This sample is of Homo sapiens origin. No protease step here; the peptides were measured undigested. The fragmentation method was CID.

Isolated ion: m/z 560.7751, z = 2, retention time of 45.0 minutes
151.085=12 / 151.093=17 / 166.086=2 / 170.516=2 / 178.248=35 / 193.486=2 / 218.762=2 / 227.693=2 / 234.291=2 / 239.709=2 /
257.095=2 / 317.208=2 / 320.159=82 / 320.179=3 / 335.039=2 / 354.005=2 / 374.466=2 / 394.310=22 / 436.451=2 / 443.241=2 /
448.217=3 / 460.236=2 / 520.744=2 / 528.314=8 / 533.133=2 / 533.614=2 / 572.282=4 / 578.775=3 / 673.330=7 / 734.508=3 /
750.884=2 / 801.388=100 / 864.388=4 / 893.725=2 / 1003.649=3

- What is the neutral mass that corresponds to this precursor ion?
  Subtract 1.00728 from the m/z and multiply the result by 2: 1119.536 Da.

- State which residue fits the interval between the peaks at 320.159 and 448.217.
  Gap: 128.058 | Match: glutamine (Q) | Residue mass: 128.059

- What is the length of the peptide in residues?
  9 residues.

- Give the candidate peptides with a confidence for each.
  KQWETQPGF, very strong

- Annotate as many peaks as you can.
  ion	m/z
y1	166.086
y3	320.159
y4	448.217
y7	864.388
b3	443.241
b4	572.282
b5	673.330
b6	801.388

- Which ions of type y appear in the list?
  y1, y3, y4 and y7.